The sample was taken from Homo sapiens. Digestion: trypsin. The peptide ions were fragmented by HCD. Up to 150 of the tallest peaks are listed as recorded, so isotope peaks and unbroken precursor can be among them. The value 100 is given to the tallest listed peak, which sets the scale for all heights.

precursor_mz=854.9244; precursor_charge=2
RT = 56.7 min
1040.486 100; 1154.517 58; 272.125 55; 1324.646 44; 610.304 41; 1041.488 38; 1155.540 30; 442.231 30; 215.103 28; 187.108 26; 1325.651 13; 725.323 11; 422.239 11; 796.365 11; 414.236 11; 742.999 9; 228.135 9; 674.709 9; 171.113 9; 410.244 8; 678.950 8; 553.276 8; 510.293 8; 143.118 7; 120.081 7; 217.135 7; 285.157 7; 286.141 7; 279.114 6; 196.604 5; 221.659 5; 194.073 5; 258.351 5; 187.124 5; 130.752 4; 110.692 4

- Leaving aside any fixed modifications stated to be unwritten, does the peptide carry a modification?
  Nope.

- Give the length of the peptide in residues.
  17 residues in total.

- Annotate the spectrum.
  422.239 = y4, 553.276 = y5 +M, 610.304 = y6 +G, 725.323 = y7 +D, 796.365 = y8 +A, 1040.486 = y10 +PF, 1154.517 = y11 +N, 1324.646 = y13 +GI, 215.103 = b2 +DV, 272.125 = b3 +G, 442.231 = b5 +LG, 187.108 = a2, 414.236 = a5, 143.118 = internal GL-CO, 171.113 = internal GL, 228.135 = internal IN, 285.157 = internal GIN, 120.081 = Imm-F, 1041.488 = y10+i, 1325.651 = y13+i

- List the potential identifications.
  DVGLGINPFADGMGAFK [high]

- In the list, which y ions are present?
  y4, y5, y6, y7, y8, y10, y11 and y13.

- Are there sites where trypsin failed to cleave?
  No, none.

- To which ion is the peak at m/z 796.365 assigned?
  The ion at m/z 796.365 is y8, corresponding to the last 8 residues (ADGMGAFK), charge 1+.

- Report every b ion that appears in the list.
  b2, b3 and b5.